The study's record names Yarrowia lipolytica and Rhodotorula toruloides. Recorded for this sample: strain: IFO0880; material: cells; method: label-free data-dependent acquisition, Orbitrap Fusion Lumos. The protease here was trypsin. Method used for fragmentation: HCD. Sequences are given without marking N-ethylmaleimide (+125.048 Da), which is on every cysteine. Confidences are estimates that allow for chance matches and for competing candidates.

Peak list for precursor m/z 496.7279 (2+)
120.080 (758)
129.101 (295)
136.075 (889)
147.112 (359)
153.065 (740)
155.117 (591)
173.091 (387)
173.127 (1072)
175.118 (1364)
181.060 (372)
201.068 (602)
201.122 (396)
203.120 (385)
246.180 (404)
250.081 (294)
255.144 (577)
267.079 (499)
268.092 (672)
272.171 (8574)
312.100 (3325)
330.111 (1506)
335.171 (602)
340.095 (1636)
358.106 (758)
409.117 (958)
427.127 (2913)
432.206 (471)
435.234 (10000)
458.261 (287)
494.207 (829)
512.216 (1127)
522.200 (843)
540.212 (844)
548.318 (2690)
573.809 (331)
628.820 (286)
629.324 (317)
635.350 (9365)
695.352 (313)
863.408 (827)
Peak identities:
mz,ion
136.075,imm. Y
173.127,internal SL-CO
175.118,y1
201.122,internal SL
255.144,y2-NH3
272.171,y2
330.111,a2
340.095,b2-H2O
358.106,b2
427.127,b3-H2O
432.206,y6 2+
435.234,y3
540.212,b4-H2O
548.318,y4
635.350,y5
863.408,y6
Top candidate: ECSLYPR
Posterior probability: 99%
Runners-up: none close
Calculated monoisotopic mass: 991.4433 Da
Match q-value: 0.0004
Measured neutral mass: 991.441 Da